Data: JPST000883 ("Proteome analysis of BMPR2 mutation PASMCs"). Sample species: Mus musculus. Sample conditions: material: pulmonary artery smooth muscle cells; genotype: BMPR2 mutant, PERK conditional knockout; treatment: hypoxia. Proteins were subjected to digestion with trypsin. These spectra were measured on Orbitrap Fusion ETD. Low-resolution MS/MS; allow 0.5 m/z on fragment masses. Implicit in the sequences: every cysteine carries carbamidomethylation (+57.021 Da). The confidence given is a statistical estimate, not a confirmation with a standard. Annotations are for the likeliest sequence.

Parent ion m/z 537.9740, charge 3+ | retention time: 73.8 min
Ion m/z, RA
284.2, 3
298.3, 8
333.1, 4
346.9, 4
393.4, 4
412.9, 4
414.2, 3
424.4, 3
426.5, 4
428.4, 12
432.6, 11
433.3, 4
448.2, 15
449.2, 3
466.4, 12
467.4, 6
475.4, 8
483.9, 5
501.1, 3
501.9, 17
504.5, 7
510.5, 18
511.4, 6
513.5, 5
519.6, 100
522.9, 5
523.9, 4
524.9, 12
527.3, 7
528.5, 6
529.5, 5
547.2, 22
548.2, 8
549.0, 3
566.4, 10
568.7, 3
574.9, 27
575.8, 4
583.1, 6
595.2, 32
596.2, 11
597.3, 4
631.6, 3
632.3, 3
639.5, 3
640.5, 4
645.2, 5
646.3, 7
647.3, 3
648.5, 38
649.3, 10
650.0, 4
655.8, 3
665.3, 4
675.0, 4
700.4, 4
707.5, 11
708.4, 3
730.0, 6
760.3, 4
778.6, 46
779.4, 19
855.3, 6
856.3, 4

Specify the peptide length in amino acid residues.
The peptide is 15 residues long.

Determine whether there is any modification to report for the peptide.
None.

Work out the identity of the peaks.
547.2: y5; 448.2: y4; 428.4: y8-H2O²⁺; 707.5: y13²⁺; 548.2: y5 iso1; 646.3: y6; 333.1: y3; 760.3: y7; 647.3: y6 iso1; 449.2: y4 iso1

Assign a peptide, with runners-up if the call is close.
TPDLKALLNVVDSAR - 99%

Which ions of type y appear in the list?
y3, y4, y5, y6, y7 and y13.

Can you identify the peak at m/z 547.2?
m/z 547.2 is due to y5, that is, the last 5 residues (VDSAR), charge 1+.